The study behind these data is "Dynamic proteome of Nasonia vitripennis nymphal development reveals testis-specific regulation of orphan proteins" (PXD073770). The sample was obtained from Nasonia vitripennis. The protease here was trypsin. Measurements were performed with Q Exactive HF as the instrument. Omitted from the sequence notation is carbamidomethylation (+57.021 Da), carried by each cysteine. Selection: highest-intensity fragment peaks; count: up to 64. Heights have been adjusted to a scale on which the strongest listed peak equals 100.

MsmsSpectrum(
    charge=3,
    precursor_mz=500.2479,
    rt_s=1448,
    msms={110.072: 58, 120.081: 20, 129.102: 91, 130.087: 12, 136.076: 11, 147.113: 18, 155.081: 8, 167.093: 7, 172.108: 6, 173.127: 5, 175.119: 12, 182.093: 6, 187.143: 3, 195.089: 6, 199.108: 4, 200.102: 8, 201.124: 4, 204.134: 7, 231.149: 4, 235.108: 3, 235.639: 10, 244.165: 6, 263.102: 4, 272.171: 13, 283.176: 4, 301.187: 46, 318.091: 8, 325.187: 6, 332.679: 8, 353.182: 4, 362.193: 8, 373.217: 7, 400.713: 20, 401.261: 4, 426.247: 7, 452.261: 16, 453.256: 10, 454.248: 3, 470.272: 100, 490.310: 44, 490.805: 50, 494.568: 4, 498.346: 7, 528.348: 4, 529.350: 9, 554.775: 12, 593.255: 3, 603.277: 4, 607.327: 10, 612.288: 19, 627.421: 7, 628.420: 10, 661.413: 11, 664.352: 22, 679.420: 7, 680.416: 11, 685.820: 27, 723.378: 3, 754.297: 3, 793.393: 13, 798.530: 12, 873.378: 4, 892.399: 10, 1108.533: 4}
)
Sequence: KFDSDLEGHPTPR
P(correct): 99%
PTMs: none
Theoretical neutral mass: 1497.7212 Da
Precursor mass error: +0.4 ppm
Intensity explained: 45%
Backbone bonds with an ion: 11 of 12
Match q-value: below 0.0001
Protein's organism: Nasonia vitripennis
Assignments: 470.27 -> y4; 110.07 -> H immonium; 685.82 -> y12^2; 664.35 -> y6; 120.08 -> F immonium; 612.29 -> y11^2; 452.26 -> y4-H2O; 793.39 -> y7; 272.17 -> y2; 175.12 -> y1; 554.78 -> y10^2; 235.64 -> y4^2; 607.33 -> y5; 892.40 -> b8; 318.09 -> int(DSD); 332.68 -> y6^2; 373.22 -> y3; 167.09 -> int(GH-CO); 195.09 -> int(GH); 263.10 -> int(FD); 603.28 -> y11-H2O^2; 494.57 -> precursor-NH3^3; 199.11 -> int(PT); 1108.53 -> y10; 235.11 -> int(FD-CO); 593.26 -> b5